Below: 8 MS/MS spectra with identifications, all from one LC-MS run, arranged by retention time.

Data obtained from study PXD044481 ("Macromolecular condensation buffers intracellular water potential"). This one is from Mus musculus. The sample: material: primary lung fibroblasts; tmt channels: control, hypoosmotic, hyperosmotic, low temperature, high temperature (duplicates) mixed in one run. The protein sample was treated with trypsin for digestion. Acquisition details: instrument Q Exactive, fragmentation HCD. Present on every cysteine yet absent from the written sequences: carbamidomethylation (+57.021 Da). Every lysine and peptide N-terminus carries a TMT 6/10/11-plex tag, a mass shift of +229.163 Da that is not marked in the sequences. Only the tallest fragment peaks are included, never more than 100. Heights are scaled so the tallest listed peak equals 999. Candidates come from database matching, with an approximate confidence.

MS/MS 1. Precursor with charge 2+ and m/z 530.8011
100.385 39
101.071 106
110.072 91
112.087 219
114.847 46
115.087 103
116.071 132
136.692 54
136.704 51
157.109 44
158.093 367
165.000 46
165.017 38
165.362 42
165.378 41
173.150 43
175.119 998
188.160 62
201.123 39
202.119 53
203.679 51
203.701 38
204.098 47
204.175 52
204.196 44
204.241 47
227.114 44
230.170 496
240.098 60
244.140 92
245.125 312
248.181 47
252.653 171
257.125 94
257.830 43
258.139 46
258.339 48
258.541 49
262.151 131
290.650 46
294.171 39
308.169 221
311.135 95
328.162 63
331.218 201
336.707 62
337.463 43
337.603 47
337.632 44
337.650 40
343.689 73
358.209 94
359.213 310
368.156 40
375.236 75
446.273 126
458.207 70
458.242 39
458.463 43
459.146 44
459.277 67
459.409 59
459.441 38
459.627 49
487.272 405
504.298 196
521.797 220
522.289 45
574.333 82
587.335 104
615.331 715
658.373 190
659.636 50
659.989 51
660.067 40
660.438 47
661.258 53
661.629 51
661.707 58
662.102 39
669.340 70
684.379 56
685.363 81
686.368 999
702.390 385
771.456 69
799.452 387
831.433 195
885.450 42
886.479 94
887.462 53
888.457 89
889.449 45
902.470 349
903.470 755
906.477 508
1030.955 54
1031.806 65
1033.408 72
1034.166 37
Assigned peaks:
101.071  immonium Q
112.087  immonium R-NH3
157.109  y1-H2O
158.093  y1-NH3
175.119  y1
201.123  int LS
230.170  whole tag
244.140  y2-H2O
245.125  y2-NH3
257.125  int QQ
262.151  y2
328.162  int QQA
331.218  a1
358.209  y3-NH3
359.213  b1
375.236  y3
446.273  y4
459.277  a2
487.272  b2
521.797  precursor-H2O++
522.289  precursor-NH3++
574.333  y5
587.335  a3
615.331  b3
658.373  a4
669.340  b4-NH3
684.379  y6-H2O
685.363  y6-NH3
686.368  b4
702.390  y6
771.456  a5
799.452  b5
886.479  b6
Plausible peptides:
1. EQQALSR | 99%
Mods: only the fixed ones; Bonds covered: 6 of 6

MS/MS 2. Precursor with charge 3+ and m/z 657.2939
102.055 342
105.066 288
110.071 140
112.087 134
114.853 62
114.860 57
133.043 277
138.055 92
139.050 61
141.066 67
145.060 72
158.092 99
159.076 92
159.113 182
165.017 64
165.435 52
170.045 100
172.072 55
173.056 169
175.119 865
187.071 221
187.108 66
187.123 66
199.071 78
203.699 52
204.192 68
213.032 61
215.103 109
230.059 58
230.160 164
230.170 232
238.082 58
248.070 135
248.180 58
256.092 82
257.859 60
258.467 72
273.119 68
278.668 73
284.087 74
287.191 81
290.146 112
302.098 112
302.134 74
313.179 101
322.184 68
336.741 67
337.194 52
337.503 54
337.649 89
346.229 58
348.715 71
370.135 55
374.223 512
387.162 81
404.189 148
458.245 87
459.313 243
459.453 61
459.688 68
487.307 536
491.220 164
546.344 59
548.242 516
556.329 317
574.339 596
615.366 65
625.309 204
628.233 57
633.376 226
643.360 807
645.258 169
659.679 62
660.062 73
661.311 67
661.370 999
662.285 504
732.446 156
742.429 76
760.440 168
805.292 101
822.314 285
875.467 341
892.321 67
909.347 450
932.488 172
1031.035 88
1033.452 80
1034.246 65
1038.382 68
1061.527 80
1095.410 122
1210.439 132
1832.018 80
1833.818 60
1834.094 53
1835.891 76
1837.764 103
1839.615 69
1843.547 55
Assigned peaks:
102.055  immonium E
112.087  immonium R-NH3
133.043  immonium C(cam)
145.060  int GS
158.092  y1-NH3
159.076  int GE-CO
159.113  int SV-CO
172.072  int NG
173.056  int DG
175.119  y1
187.071  int GE
187.108  int SV
215.103  int VD
230.059  int SC-H2O
230.170  whole tag
248.070  int SC
273.119  y2-NH3
284.087  int DGE-H2O
287.191  b1
290.146  y2
302.098  int DGE
302.134  int SVD
346.229  a2
374.223  b2
387.162  y3-NH3
404.189  y3
459.313  a3
487.307  b3
491.220  y4
546.344  a4
548.242  y5
556.329  b4-H2O
574.339  b4
633.376  a5
643.360  b5-H2O
645.258  y6-NH3
661.370  b5
662.285  y6
732.446  a6
742.429  b6-H2O
760.440  b6
805.292  y7-NH3
822.314  y7
875.467  b7
892.321  y8-NH3
909.347  y8
932.488  b8
1038.382  y9
1061.527  b9
1095.410  y10
1210.439  y11
Plausible peptides:
1. GSISSVDGESCNGSNDR | 99%
Mods: only the fixed ones; Bonds covered: 16 of 16

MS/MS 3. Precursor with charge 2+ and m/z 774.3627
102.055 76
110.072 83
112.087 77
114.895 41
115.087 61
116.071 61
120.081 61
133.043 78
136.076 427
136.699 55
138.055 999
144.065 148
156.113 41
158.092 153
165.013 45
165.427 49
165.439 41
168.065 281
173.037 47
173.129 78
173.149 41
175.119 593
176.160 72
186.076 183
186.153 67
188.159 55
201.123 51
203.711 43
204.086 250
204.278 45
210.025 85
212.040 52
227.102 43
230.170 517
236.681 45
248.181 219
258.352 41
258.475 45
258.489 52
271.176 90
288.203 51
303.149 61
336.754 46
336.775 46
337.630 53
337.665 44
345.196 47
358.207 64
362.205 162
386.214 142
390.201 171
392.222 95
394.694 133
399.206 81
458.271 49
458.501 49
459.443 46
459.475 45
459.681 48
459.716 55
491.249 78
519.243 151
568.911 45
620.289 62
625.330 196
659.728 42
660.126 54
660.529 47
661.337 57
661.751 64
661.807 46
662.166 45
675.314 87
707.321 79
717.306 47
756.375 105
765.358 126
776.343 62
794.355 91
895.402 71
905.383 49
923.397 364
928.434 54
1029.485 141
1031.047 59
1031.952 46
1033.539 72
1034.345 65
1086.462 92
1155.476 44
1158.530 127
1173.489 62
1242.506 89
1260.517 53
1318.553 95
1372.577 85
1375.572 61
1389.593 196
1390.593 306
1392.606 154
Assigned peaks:
102.055  immonium E
112.087  immonium R-NH3
133.043  immonium C(cam)
136.076  immonium Y
158.092  y1-NH3
175.119  y1
230.170  whole tag
271.176  y2-NH3
288.203  y2
358.207  y3-NH3
362.205  a1
390.201  b1
491.249  a2
519.243  b2
620.289  b3
625.330  y5
707.321  b4
765.358  precursor-H2O++
776.343  b5-H2O
794.355  b5
895.402  a6
905.383  b6-H2O
923.397  b6
928.434  y8
1029.485  y9
1086.462  b7
1155.476  b8-H2O
1158.530  y10
1173.489  b8
1242.506  b9-H2O
1260.517  b9
Plausible peptides:
1. CETSSEYSSLR | 99%
Mods: only the fixed ones; Bonds covered: 10 of 10

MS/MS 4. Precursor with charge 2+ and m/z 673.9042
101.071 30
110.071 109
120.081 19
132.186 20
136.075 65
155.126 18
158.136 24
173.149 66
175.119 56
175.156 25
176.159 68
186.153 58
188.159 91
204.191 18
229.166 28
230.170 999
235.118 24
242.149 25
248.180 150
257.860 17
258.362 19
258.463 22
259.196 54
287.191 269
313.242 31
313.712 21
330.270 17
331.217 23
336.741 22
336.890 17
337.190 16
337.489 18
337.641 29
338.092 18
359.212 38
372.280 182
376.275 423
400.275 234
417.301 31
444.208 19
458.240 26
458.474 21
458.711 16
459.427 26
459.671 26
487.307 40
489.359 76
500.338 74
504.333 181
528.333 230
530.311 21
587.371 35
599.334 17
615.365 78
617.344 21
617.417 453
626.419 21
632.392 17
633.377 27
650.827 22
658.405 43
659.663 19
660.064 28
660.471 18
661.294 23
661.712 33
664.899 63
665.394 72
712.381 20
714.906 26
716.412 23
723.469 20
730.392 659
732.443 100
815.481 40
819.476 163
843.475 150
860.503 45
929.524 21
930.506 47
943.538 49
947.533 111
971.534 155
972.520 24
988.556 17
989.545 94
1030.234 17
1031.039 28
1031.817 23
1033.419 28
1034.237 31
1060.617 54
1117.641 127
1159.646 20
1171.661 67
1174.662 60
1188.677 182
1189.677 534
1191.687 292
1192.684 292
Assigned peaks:
101.071  immonium Q
230.170  whole tag
242.149  int LQ
259.196  a1
287.191  b1
372.280  a2
376.275  y1
400.275  b2
444.208  int LQSD
487.307  y2-NH3
500.338  a3
504.333  y2
528.333  b3
587.371  a4
615.365  b4
617.417  y3
664.899  precursor-H2O++
665.394  precursor-NH3++
712.381  b5-H2O
730.392  b5
732.443  y4
815.481  a6
819.476  y5
843.475  b6
929.524  y6-H2O
930.506  y6-NH3
943.538  a7
947.533  y6
971.534  b7
1060.617  y7
Plausible peptides:
1. GLQSDLQK | 99%
Mods: only the fixed ones; Bonds covered: 7 of 7

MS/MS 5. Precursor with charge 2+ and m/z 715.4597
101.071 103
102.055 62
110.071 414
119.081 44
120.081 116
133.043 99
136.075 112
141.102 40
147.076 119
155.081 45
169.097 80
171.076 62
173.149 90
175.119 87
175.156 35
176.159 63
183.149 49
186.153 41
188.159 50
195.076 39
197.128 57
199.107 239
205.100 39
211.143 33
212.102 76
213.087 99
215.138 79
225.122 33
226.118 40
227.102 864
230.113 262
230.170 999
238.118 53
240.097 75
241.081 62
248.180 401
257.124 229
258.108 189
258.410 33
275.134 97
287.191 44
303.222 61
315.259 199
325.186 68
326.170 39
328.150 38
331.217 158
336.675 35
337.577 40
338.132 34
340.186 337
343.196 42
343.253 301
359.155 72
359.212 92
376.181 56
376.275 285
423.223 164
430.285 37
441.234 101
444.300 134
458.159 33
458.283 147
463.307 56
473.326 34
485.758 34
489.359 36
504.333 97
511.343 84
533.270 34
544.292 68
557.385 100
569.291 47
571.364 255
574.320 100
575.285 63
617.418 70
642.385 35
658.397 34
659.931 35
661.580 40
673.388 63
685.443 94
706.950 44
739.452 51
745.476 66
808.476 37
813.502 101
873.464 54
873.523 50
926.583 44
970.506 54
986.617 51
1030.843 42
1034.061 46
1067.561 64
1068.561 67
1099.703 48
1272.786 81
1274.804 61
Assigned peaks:
101.071  immonium Q
230.170  whole tag
303.222  a1
331.217  b1
376.275  y1
444.300  b2
504.333  y2
557.385  b3
617.418  y3
685.443  b4
706.950  precursor-NH3++
745.476  y4
813.502  b5
926.583  b6
986.617  y6
1099.703  y7
Plausible peptides:
1. TLLQQLQK | 90%
Mods: only the fixed ones; Bonds covered: 7 of 7

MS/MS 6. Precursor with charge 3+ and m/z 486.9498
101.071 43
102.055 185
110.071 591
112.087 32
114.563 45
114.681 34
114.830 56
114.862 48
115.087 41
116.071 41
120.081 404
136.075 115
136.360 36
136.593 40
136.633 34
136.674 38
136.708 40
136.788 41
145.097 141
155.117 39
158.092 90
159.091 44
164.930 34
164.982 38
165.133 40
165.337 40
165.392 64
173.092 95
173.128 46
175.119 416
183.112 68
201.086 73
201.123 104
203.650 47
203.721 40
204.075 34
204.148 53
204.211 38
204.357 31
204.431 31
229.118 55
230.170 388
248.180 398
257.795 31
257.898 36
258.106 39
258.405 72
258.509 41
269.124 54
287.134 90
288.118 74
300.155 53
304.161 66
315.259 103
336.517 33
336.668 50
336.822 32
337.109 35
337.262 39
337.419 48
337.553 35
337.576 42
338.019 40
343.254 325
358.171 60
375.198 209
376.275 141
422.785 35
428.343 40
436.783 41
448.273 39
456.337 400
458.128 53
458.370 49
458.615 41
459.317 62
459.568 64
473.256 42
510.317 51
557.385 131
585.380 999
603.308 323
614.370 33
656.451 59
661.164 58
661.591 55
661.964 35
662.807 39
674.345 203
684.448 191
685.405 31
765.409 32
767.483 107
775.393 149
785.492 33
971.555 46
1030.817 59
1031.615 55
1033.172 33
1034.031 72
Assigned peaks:
102.055  immonium E
112.087  immonium R-NH3
145.097  int TA-CO
158.092  y1-NH3
173.092  int TA
173.128  int VT-CO
175.119  y1
183.112  int VT-H2O
201.086  int AE
201.123  int VT
229.118  int EV
230.170  whole tag
287.134  y2-NH3
288.118  int TAD
300.155  int ADL
304.161  y2
315.259  a1
343.254  b1
358.171  y3-NH3
375.198  y3
428.343  a2
456.337  b2
557.385  a3
585.380  b3
603.308  y5
656.451  a4
674.345  y6
684.448  b4
767.483  b5-H2O
775.393  y7
785.492  b5
971.555  b7
Plausible peptides:
1. LLEVTADLAER | 99%
Mods: only the fixed ones; Bonds covered: 10 of 10

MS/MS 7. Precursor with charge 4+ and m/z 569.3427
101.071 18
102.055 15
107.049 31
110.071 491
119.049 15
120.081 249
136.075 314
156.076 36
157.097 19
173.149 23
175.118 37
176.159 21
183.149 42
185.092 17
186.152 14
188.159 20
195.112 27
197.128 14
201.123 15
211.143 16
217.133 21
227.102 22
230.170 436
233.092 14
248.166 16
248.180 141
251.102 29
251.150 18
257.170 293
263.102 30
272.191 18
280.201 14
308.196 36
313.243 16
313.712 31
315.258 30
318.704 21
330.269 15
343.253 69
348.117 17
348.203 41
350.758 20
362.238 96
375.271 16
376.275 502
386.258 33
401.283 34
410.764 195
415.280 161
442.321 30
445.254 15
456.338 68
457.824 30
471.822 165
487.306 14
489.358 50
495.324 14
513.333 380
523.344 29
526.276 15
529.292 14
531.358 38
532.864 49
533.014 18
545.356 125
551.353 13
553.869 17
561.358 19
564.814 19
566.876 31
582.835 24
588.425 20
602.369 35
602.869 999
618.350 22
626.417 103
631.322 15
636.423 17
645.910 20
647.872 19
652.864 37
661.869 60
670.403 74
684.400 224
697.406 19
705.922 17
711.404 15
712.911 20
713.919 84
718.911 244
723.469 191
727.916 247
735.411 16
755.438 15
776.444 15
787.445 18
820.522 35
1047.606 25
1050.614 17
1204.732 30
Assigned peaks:
102.055  immonium E
110.071  immonium H
120.081  immonium F
136.075  immonium Y
157.097  int SP-CO
183.149  int PL-CO
185.092  int SP
195.112  int PP
211.143  int PL
230.170  whole tag
233.092  int YS-H2O
251.102  int YS
251.150  int LH
257.170  y2++
263.102  int FD
308.196  int PPL
313.712  y3++
315.258  a1
343.253  b1
348.203  int PLH
350.758  b2++
362.238  y4++
376.275  y1
410.764  y5++
415.280  b3++
445.254  int PPLH
471.822  b4++
487.306  int KE
495.324  y2-H2O
513.333  y2
545.356  b5++
602.869  b6++
626.417  y3
684.400  b7++
718.911  b8-H2O++
723.469  y4
727.916  b8++
776.444  b9++
820.522  y5
1204.732  b6
Plausible peptides:
1. LKELFDYSPPLHK | 99%
Mods: only the fixed ones; Bonds covered: 12 of 12

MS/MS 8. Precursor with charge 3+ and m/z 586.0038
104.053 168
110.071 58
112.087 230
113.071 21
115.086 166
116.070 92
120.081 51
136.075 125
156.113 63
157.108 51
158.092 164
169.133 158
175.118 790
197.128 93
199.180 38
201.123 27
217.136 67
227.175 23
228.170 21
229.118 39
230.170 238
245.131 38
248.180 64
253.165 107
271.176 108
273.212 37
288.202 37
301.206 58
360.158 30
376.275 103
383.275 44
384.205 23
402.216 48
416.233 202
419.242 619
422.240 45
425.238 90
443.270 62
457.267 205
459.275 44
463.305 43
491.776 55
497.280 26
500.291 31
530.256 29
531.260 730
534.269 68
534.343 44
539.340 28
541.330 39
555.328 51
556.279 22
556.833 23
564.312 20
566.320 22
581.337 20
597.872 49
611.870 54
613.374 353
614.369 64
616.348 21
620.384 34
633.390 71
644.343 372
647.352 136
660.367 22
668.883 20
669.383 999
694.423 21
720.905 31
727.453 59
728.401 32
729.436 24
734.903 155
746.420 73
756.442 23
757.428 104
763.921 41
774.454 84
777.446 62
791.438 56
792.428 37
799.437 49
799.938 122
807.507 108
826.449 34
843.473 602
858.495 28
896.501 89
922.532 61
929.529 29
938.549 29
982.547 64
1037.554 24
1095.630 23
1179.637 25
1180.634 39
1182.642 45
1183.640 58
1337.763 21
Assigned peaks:
104.053  immonium M
112.087  immonium R-NH3
157.108  y1-H2O
158.092  y1-NH3
169.133  int PV-CO
175.118  y1
197.128  int PV
199.180  int LL-CO
201.123  int DL-CO
217.136  int ML-CO
227.175  int LL
229.118  int DL
230.170  whole tag
245.131  int ML
271.176  y2-NH3
273.212  a1
288.202  y2
301.206  b1
360.158  int LDM
383.275  int LLR
402.216  y3-NH3
416.233  b2
419.242  y3
422.240  y7++
425.238  int PVLD
457.267  b6++
491.776  y8-NH3++
497.280  b7-NH3++
500.291  y8++
531.260  b3
534.269  y4
555.328  b8++
556.279  int PVLDM
556.833  y9++
611.870  b9++
613.374  y10++
616.348  a4
644.343  b4
647.352  y5
669.383  b10++
728.401  y12++
729.436  a5
734.903  b11++
746.420  y6
757.428  b5
791.438  b12++
826.449  y7-NH3
843.473  y7
896.501  b6-NH3
982.547  y8-NH3
1095.630  y9-NH3
1337.763  b10
Plausible peptides:
1. ADDLLRPVLDMLR | 99%
Mods: only the fixed ones; Bonds covered: 12 of 12